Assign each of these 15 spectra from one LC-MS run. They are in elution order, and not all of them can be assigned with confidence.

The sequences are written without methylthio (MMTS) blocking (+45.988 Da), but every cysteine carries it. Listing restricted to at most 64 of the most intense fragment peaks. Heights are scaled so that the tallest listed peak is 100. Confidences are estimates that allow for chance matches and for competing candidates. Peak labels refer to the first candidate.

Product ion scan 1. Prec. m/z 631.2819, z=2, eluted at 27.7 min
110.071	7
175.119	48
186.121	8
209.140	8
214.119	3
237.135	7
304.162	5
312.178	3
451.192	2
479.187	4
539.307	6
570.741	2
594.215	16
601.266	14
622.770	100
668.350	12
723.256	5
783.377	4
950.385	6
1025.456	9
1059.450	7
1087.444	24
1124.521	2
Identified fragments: 175.119 [y1 +R], 312.178 [y2 +H], 539.307 [y4 +VQ], 668.350 [y5 +E], 783.377 [y6 +D], 214.119 [b2 +NV], 479.187 [b4 +NE[Cation:Na]], 594.215 [b5 +D], 723.256 [b6 +E], 950.385 [b8 +VQ], 1087.444 [b9 +H], 186.121 [a2], 451.192 [a4], 1059.450 [a9], 622.770 [parent-NH3^2+], 110.071 [Imm-H]
Peptide: NVNEDEVQHR with a sodium ion in place of a proton (+21.982 Da) (unlocalised) (confidence 0.90)

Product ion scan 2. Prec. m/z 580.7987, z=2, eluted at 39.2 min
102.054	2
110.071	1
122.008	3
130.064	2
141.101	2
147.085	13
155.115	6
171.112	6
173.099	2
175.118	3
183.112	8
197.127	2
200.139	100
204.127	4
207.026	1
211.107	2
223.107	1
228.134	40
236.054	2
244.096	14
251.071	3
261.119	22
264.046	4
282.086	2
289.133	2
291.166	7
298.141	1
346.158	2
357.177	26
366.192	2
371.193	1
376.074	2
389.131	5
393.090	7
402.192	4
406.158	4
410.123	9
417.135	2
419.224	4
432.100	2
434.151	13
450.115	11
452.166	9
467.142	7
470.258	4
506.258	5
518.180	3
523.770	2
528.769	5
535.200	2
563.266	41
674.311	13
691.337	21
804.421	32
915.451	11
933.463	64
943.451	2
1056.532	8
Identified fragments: 291.166 [y3 +SGK], 419.224 [y4 +Q], 506.258 [y5 +S], 691.337 [y7 +QG], 804.421 [y8 +L], 933.463 [y9 +E], 228.134 [b2 +NI], 357.177 [b3 +E], 470.258 [b4 +L], 674.311 [y7-NH3], 915.451 [y9-H2O], 211.107 [b2-NH3], 200.139 [a2], 371.193 [int. ELQ], 102.054 [Imm-E]
Peptide: NIELQGSQSGK (confidence 0.99)

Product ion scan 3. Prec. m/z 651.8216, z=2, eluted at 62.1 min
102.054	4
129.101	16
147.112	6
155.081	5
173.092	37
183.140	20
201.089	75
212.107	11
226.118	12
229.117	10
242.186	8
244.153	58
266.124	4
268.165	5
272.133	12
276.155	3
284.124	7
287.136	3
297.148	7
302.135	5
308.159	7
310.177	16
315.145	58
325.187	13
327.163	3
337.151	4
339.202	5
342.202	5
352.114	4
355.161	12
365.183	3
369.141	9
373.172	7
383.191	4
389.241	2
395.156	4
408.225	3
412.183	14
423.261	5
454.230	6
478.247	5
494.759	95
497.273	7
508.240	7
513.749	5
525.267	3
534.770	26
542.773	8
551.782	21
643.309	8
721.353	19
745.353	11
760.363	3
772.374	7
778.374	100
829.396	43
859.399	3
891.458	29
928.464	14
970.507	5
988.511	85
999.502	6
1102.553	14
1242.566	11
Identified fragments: 147.112 [y1 +K], 721.353 [y7], 778.374 [y8 +G], 891.458 [y9 +L], 988.511 [y10 +P], 494.759 [y10^2+], 1102.553 [y11 +N], 551.782 [y11^2+], 201.089 [b2 +AE], 412.183 [b4 +NP], 525.267 [b5 +L], 129.101 [y1-H2O], 395.156 [b4-NH3], 508.240 [b5-NH3], 173.092 [a2], 287.136 [a3], 497.273 [a5], 643.309 [parent-NH3^2+], 268.165 [int. PLG], 325.187 [int. NPL], 339.202 [int. PLGA], 454.230 [int. ENPL], 102.054 [Imm-E]
Peptide: AENPLGAN[Deamidated]GYAPK (confidence 0.90)

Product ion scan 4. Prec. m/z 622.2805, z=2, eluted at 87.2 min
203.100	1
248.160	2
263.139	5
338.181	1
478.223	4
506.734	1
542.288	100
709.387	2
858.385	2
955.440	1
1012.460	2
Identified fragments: 248.160 [y2 +TK], 709.387 [y6], 858.385 [y7 +C], 955.440 [y8 +P], 478.223 [y8^2+], 1012.460 [y9 +G], 506.734 [y9^2+], 203.100 [a2]
Peptide: ETGPCTNFVTK isolated at M+1 (confidence 0.90)

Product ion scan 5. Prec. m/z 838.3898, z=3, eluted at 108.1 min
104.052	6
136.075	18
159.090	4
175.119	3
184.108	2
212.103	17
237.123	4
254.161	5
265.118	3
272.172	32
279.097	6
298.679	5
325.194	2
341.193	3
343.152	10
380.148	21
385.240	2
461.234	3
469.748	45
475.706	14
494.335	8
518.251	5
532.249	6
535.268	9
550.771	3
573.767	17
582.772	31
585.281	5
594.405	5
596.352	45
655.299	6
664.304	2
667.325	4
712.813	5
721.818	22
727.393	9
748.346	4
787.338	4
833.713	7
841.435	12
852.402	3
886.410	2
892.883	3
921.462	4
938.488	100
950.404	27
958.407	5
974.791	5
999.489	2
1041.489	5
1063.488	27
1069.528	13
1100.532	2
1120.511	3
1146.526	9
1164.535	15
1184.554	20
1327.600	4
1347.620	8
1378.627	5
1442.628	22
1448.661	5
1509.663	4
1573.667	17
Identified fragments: 175.119 [y1 +R], 272.172 [y2 +P], 596.352 [y5 +PNI], 298.679 [y5^2+], 727.393 [y6 +M], 841.435 [y7 +N], 938.488 [y8 +P], 469.748 [y8^2+], 1069.528 [y9 +M], 535.268 [y9^2+], 1184.554 [y10 +D], 1347.620 [y11 +Y], 1448.661 [y12 +T], 254.161 [b2 +RP], 341.193 [b3 +S], 585.281 [b5 +PM[Oxidation]], 748.346 [b6 +Y], 950.404 [b8 +SD], 475.706 [b8^2+], 1063.488 [b9 +I], 532.249 [b9^2+], 1164.535 [b10 +T], 582.772 [b10^2+], 1327.600 [b11 +Y], 664.304 [b11^2+], 1442.628 [b12 +D], 721.818 [b12^2+], 1573.667 [b13 +M], 787.338 [b13^2+], 892.883 [b15^2+ +PN], 958.407 [b16^2+ +M], 921.462 [y8-NH3], 461.234 [y8-NH3^2+], 886.410 [b8-CH4SO], 999.489 [b9-CH4SO], 1100.532 [b10-CH4SO], 1146.526 [b10-H2O], 573.767 [b10-H2O^2+], 655.299 [b11-H2O^2+], 1378.627 [b12-CH4SO], 712.813 [b12-H2O^2+], 1509.663 [b13-CH4SO], 184.108 [int. PN-CO], 212.103 [int. PN], 237.123 [int. TY-CO], 265.118 [int. TY], 279.097 [int. YD], 380.148 [int. TYD], 667.325 [int. PNMPNI], 104.052 [Imm-M], 136.075 [Imm-Y]
Peptide: RPSPM[Oxidation]YSDITYDMPNMPNIPR isolated at M+2 (confidence 0.75) or RPSP[Oxidation]MYSDITYDMPNMPNIPR isolated at M+2 (confidence 0.25)

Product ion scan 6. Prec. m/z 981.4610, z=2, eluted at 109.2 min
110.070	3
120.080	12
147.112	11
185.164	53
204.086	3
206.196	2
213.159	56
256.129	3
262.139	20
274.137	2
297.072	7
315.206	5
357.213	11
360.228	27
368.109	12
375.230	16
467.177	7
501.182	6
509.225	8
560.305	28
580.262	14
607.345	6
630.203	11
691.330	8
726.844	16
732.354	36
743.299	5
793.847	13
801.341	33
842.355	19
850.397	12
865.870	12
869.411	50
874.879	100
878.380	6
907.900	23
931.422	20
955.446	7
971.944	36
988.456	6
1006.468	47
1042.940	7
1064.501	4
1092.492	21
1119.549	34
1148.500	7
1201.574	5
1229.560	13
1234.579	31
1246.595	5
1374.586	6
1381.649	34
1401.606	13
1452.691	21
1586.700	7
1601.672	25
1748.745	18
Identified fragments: 147.112 [y1 +K], 262.139 [y2 +D], 375.230 [y3 +L], 560.305 [y5 +GQ], 732.354 [y7 +GD], 869.411 [y8 +H], 1006.468 [y9 +H], 1119.549 [y10 +I], 1234.579 [y11 +D], 1381.649 [y12 +F], 691.330 [y12^2+], 1452.691 [y13 +A], 726.844 [y13^2+], 1601.672 [y14 +C], 801.341 [y14^2+], 1748.745 [y15 +F], 874.879 [y15^2+], 931.422 [y16^2+ +I], 213.159 [b2 +VI], 360.228 [b3 +F], 509.225 [b4 +C], 580.262 [b5 +A], 842.355 [b7 +FD], 955.446 [b8 +I], 1092.492 [b9 +H], 1229.560 [b10 +H], 1401.606 [b12 +GD], 1586.700 [b14 +GQ], 793.847 [b14^2+], 850.397 [b15^2+ +L], 907.900 [b16^2+ +D], 357.213 [y3-H2O], 988.456 [y9-H2O], 865.870 [y15-H2O^2+], 185.164 [a2], 1064.501 [a9], 971.944 [parent-H2O^2+], 297.072 [int. FC], 368.109 [int. FCA], 110.070 [Imm-H], 120.080 [Imm-F]
Peptide: VIFCAFDIHHGDGQLDK isolated at M+1 (confidence 0.99)

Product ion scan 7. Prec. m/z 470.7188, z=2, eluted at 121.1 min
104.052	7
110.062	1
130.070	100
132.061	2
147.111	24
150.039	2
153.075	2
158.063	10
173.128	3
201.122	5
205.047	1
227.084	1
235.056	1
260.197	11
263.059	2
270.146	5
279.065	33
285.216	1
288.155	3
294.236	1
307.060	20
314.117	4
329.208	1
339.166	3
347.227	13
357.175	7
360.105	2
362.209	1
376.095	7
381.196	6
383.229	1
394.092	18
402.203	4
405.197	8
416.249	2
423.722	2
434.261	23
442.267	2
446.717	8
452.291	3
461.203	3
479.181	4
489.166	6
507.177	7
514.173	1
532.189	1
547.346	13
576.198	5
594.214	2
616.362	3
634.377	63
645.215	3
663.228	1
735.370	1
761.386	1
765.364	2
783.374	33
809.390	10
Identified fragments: 147.111 [y1 +K], 260.197 [y2 +L], 347.227 [y3 +S], 434.261 [y4 +S], 547.346 [y5 +L], 634.377 [y6 +S], 783.374 [y7 +C], 158.063 [b1 +[Delta:H(2)C(2)]-M], 307.060 [b2 +C], 394.092 [b3 +S], 507.177 [b4 +L], 594.214 [b5 +S], 416.249 [y4-H2O], 616.362 [y6-H2O], 765.364 [y7-H2O], 489.166 [b4-H2O], 576.198 [b5-H2O], 663.228 [b6-H2O], 130.070 [a1], 279.065 [a2], 479.181 [a4], 173.128 [int. SL-CO], 201.122 [int. SL], 270.146 [int. SLS-H2O], 288.155 [int. SLS], 104.052 [Imm-M]
Peptide: [Delta:H(2)C(2)]-MCSLSSLK (confidence 0.75) or [Delta:H(2)C(2)]-MCSISSLK (confidence 0.15)

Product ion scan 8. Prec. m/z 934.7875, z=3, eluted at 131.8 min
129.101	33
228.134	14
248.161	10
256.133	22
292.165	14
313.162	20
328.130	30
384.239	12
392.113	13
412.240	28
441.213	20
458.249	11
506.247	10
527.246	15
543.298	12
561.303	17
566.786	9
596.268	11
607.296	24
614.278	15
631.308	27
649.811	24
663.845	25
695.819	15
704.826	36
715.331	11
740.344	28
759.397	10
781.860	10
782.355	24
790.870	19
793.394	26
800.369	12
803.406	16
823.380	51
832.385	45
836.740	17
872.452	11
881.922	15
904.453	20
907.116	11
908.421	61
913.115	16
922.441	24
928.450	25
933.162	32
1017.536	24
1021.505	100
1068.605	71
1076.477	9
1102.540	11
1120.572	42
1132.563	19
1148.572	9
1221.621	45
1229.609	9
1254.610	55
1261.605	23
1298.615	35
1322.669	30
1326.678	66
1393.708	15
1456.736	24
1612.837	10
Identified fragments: 248.161 [y2 +TK], 506.247 [y4 +EE], 607.296 [y5 +T], 793.394 [y7 +SV], 908.421 [y8 +D], 1021.505 [y9 +L], 1120.572 [y10 +V], 1221.621 [y11 +T], 1322.669 [y12 +T], 1393.708 [y13 +A], 561.303 [b5], 803.406 [b8 +GNA], 904.453 [b9 +T], 1017.536 [b10 +L], 1132.563 [b11 +D], 566.786 [b11^2+], 1261.605 [b12 +E], 631.308 [b12^2+], 704.826 [b13^2+ +M[Oxidation]], 740.344 [b14^2+ +A], 790.870 [b15^2+ +T], 129.101 [y1-H2O], 543.298 [b5-H2O], 695.819 [b13-H2O^2+], 781.860 [b15-H2O^2+], 782.355 [b15-NH3^2+], 832.385 [b16-H2O^2+], 881.922 [b17-H2O^2+], 913.115 [parent-CH4SO^3+], 928.450 [parent-H2O^3+], 392.113 [int. DEM[Oxidation]]
Peptide: KGEFVGNATLDEM[Oxidation]ATTVLDSVTEETK isolated at M+1 (confidence 0.99)

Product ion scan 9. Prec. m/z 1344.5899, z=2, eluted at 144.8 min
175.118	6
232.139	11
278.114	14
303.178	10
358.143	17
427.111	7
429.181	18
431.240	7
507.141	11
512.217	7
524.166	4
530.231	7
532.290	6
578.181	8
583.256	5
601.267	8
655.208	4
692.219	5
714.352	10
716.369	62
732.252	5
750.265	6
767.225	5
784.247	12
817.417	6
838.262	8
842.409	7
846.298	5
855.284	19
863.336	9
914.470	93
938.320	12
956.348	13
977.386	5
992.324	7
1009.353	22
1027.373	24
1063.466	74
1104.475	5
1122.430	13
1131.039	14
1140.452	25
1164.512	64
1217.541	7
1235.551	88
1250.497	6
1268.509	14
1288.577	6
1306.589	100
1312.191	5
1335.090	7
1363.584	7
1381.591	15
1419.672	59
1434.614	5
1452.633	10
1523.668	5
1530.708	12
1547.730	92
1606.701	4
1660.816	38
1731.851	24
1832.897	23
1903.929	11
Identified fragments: 175.118 [y1 +R], 232.139 [y2 +G], 303.178 [y3 +A], 431.240 [y4 +Q], 716.369 [y7 +PST], 817.417 [y8 +T], 914.470 [y9 +P], 1063.466 [y10 +C], 1164.512 [y11 +T], 1235.551 [y12 +A], 1306.589 [y13 +A], 1419.672 [y14 +L], 1547.730 [y15 +Q], 1660.816 [y16 +I], 1731.851 [y17 +A], 1832.897 [y18 +T], 1903.929 [y19 +A], 1131.039 [y22^2+ +PME], 278.114 [b2 +YN], 427.111 [b3 +C], 524.166 [b4 +P], 655.208 [b5 +M], 784.247 [b6 +E], 855.284 [b7 +A], 1027.373 [b9 +TA], 1140.452 [b10 +I], 1268.509 [b11 +Q], 1381.591 [b12 +L], 1452.633 [b13 +A], 1523.668 [b14 +A], 1217.541 [y12-H2O], 1288.577 [y13-H2O], 1530.708 [y15-NH3], 507.141 [b4-NH3], 767.225 [b6-NH3], 838.262 [b7-NH3], 938.320 [b8-H2O], 1009.353 [b9-H2O], 1250.497 [b11-H2O], 1363.584 [b12-H2O], 1434.614 [b13-H2O], 1606.701 [b15-H2O], 1335.090 [parent-H2O^2+], 358.143 [int. PME], 429.181 [int. PMEA], 530.231 [int. PMEAT], 601.267 [int. PMEATA]
Peptide: YNCPMEATAIQLAATCPTPSTQAGR isolated at M+1 (confidence 0.99)

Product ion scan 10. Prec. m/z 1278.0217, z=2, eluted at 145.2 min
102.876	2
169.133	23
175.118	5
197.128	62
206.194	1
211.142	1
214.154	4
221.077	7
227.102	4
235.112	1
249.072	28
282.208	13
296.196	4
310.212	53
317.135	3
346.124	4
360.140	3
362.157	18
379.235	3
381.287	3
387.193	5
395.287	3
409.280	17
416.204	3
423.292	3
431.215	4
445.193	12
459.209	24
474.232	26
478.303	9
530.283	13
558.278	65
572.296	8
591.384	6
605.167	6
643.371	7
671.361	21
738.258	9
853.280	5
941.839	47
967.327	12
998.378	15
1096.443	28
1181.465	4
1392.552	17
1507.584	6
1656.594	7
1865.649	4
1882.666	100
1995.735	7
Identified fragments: 175.118 [y1 +R], 387.193 [y3 +PD], 474.232 [y4 +S], 738.258 [y6 +CD], 853.280 [y7 +D], 967.327 [y8 +N], 1181.465 [y10 +TL], 1392.552 [y12 +NP], 1507.584 [y13 +D], 1656.594 [y14 +C], 1882.666 [y16 +PE], 941.839 [y16^2+], 1995.735 [y17 +I], 998.378 [y17^2+], 1096.443 [y19^2+ +PV], 249.072 [b2 +VC], 362.157 [b3 +I], 459.209 [b4 +P], 558.278 [b5 +V], 671.361 [b6 +I], 1865.649 [y16-NH3], 221.077 [a2], 431.215 [a4], 530.283 [a5], 643.371 [a6], 169.133 [int. PV-CO], 197.128 [int. PV], 211.142 [int. IP], 227.102 [int. PE], 310.212 [int. IPV], 360.140 [int. CIP], 605.167 [int. PECDN]
Peptide: VCIPVIPECDNPTLNDCDSPDR isolated at M+2 (confidence 0.99)

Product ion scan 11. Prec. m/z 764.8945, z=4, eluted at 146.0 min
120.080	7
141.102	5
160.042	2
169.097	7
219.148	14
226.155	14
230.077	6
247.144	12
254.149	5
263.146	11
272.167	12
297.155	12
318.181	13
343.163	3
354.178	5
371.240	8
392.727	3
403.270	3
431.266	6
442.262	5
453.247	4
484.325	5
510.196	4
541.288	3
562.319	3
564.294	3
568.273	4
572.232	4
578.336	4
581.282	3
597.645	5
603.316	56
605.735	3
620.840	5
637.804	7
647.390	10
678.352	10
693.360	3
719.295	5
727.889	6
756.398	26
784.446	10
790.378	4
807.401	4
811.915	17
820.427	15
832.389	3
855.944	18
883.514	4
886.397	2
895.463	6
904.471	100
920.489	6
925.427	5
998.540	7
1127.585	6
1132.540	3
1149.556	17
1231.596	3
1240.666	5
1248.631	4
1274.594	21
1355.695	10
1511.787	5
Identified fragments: 371.240 [y3 +VPR], 484.325 [y4 +I], 647.390 [y5 +Y], 784.446 [y6 +H], 392.727 [y6^2+], 883.514 [y7 +V], 442.262 [y7^2+], 998.540 [y8 +D], 1127.585 [y9 +E], 564.294 [y9^2+], 1240.666 [y10 +L], 620.840 [y10^2+], 1355.695 [y11 +D], 678.352 [y11^2+], 727.889 [y12^2+ +V], 1511.787 [y13 +G], 756.398 [y13^2+], 820.427 [y14^2+ +Q], 855.944 [y15^2+ +A], 904.471 [y16^2+ +P], 603.316 [y16^3+], 247.144 [b2 +FV], 318.181 [b3 +A], 431.266 [b4 +L], 578.336 [b5 +F], 693.360 [b6 +D], 807.401 [b7 +N], 920.489 [b8 +L], 1149.556 [b10 +ND], 1248.631 [b11 +V], 811.915 [y14-NH3^2+], 895.463 [y16-H2O^2+], 790.378 [b7-NH3], 1132.540 [b10-NH3], 1231.596 [b11-NH3], 219.148 [a2], 403.270 [a4], 141.102 [int. PA-CO], 169.097 [int. PA], 230.077 [int. DN], 297.155 [int. PAQ], 343.163 [int. DNL], 354.178 [int. PAQG], 453.247 [int. PAQGV], 568.273 [int. PAQGVD], 120.080 [Imm-F]
Peptide: FVALFDNLNDVPAQGVDLEDVHYIVPR isolated at M+1 (confidence 0.99)

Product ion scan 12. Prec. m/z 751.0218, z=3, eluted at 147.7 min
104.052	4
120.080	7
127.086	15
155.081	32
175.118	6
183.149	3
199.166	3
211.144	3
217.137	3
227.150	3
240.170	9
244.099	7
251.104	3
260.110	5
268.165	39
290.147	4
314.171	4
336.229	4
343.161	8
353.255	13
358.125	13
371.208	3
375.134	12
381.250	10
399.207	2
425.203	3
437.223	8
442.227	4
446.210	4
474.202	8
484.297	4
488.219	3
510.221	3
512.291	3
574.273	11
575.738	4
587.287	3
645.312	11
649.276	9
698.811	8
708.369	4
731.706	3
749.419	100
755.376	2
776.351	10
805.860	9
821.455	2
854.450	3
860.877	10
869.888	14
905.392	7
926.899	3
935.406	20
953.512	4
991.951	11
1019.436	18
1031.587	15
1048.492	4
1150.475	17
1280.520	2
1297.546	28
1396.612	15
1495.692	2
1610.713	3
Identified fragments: 175.118 [y1 +R], 290.147 [y2 +D], 574.273 [y4 +HF], 645.312 [y5 +A], 776.351 [y6 +M], 905.392 [y7 +E], 1019.436 [y8 +N], 510.221 [y8^2+], 1150.475 [y9 +M], 575.738 [y9^2+], 1297.546 [y10 +F], 649.276 [y10^2+], 1396.612 [y11 +V], 698.811 [y11^2+], 1495.692 [y12 +V], 1610.713 [y13 +D], 805.860 [y13^2+], 869.888 [y14^2+ +Q], 935.406 [y15^2+ +M], 991.951 [y16^2+ +L], 1048.492 [y17^2+ +L], 155.081 [b2 +GP], 268.165 [b3 +L], 381.250 [b4 +L], 512.291 [b5 +M], 755.376 [b7 +QD], 854.450 [b8 +V], 953.512 [b9 +V], 1280.520 [y10-NH3], 860.877 [y14-H2O^2+], 926.899 [y15-NH3^2+], 127.086 [a2], 240.170 [a3], 353.255 [a4], 484.297 [a5], 183.149 [int. PL-CO], 211.144 [int. PL], 314.171 [int. DVV], 343.161 [int. QDV], 375.134 [int. MQD], 442.227 [int. QDVV], 474.202 [int. MQDV], 488.219 [int. LMQD], 104.052 [Imm-M], 120.080 [Imm-F]
Peptide: GPLLMQDVVFMNEMAHFDR isolated at M+1 (confidence 0.99)

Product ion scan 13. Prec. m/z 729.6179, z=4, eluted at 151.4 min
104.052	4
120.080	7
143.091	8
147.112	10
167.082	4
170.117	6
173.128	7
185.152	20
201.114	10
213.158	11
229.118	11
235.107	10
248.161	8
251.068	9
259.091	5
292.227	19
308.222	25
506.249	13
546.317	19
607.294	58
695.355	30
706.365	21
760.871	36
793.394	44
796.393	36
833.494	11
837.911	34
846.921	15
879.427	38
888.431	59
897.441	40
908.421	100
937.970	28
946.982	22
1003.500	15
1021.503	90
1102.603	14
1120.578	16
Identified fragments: 147.112 [y1 +K], 248.161 [y2 +T], 506.249 [y4 +EE], 607.294 [y5 +T], 706.365 [y6 +V], 793.394 [y7 +S], 908.421 [y8 +D], 1021.503 [y9 +L], 1120.578 [y10 +V], 695.355 [b13^2+], 760.871 [b14^2+ +M], 796.393 [b15^2+ +A], 846.921 [b16^2+ +T], 897.441 [b17^2+ +T], 946.982 [b18^2+ +V], 1003.500 [b19^2+ +L], 837.911 [b16-H2O^2+], 888.431 [b17-H2O^2+], 937.970 [b18-H2O^2+], 213.158 [int. VL], 229.118 [int. LD], 259.091 [int. EE], 104.052 [Imm-M], 120.080 [Imm-F]
Peptide: KKGEFVGNATLDEMATTVLDSVTEETK isolated at M+2 (confidence 0.99)

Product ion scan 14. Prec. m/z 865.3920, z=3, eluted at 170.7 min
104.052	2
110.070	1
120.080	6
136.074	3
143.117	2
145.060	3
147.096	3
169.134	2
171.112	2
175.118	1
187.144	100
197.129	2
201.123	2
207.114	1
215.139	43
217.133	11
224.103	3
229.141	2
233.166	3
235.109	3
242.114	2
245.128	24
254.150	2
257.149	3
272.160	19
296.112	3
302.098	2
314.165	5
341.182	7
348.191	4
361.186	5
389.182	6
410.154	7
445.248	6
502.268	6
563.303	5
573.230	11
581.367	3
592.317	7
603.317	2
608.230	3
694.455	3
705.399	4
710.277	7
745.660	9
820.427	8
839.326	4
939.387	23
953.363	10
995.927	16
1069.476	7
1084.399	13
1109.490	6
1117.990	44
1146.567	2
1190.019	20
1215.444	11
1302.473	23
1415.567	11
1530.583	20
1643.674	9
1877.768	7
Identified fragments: 296.112 [y2 +CK], 410.154 [y3 +N], 710.277 [y5 +HY], 839.326 [y6 +E], 953.363 [y7 +N], 1084.399 [y8 +M], 1215.444 [y9 +M], 608.230 [y9^2+], 1302.473 [y10 +S], 1415.567 [y11 +L], 1530.583 [y12 +D], 1643.674 [y13 +I], 1877.768 [y15 +SF], 939.387 [y15^2+], 995.927 [y16^2+ +I], 1069.476 [y17^2+ +F], 1117.990 [y18^2+ +P], 1190.019 [y20^2+ +GS], 215.139 [b2 +TL], 272.160 [b3 +G], 603.317 [b6 +SPF], 1109.490 [y18-NH3^2+], 197.129 [b2-H2O], 254.150 [b3-H2O], 341.182 [b4-H2O], 187.144 [a2], 143.117 [int. LG-CO], 145.060 [int. GS], 171.112 [int. LG], 201.123 [int. IS], 207.114 [int. SF-CO], 217.133 [int. PF-CO], 224.103 [int. GSP-H2O], 235.109 [int. SF], 242.114 [int. GSP], 245.128 [int. PF], 348.191 [int. FIS], 389.182 [int. GSPF], 445.248 [int. SPFI], 592.317 [int. PFISF], 705.399 [int. PFISFI], 104.052 [Imm-M], 110.070 [Imm-H], 120.080 [Imm-F], 136.074 [Imm-Y]
Peptide: TLGSPFISFIDLSMMNEHYNCK isolated at M+1 (confidence 0.99)

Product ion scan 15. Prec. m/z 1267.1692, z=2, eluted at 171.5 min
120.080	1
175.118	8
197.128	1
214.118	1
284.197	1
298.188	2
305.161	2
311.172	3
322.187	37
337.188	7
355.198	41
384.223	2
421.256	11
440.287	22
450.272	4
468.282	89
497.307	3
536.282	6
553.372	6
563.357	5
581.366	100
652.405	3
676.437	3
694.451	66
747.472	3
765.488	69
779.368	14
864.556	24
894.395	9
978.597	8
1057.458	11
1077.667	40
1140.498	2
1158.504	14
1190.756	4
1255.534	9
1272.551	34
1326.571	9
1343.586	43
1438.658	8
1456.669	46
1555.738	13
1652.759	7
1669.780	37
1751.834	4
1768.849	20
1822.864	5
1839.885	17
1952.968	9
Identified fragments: 175.118 [y1 +R], 322.187 [y2 +F], 421.256 [y3 +V], 536.282 [y4 +D], 779.368 [y6 +NE], 894.395 [y7 +D], 1057.458 [y8 +Y], 1158.504 [y9 +T], 1272.551 [y10 +N], 1343.586 [y11 +A], 1456.669 [y12 +L], 1555.738 [y13 +V], 1669.780 [y14 +N], 1768.849 [y15 +V], 1839.885 [y16 +A], 1952.968 [y17 +L], 197.128 [b2 +[Delta:H(2)C(2)]-LG], 355.198 [b4 +TG], 468.282 [b5 +L], 581.366 [b6 +L], 694.451 [b7 +L], 765.488 [b8 +A], 864.556 [b9 +V], 978.597 [b10 +N], 1077.667 [b11 +V], 1190.756 [b12 +L], 305.161 [y2-NH3], 1140.498 [y9-H2O], 1326.571 [y11-NH3], 1438.658 [y12-H2O], 1652.759 [y14-NH3], 1751.834 [y15-NH3], 1822.864 [y16-NH3], 337.188 [b4-H2O], 450.272 [b5-H2O], 563.357 [b6-H2O], 676.437 [b7-H2O], 747.472 [b8-H2O], 440.287 [a5], 553.372 [a6], 214.118 [int. VN], 284.197 [int. GLL], 384.223 [int. AVNV], 120.080 [Imm-F]
Peptide: [Delta:H(2)C(2)]-LGTGLLLAVNVLANTYDNEDVFR (confidence 0.90)

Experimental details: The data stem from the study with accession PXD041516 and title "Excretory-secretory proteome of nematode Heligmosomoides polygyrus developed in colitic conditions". The sample derives from Heligmosomoides polygyrus bakeri. L4 larvae collected 6 days post infection, cultured in vitro by sex; excretory-secretory proteins trypsin digested; LC-MS/MS on LTQ Orbitrap Elite (HCD); Mascot search against NCBInr Nematoda. Sample details: material: excretory-secretory products; time: L4 stage (6 days post infection). Protease: trypsin. For these measurements the instrument was LTQ Orbitrap Elite.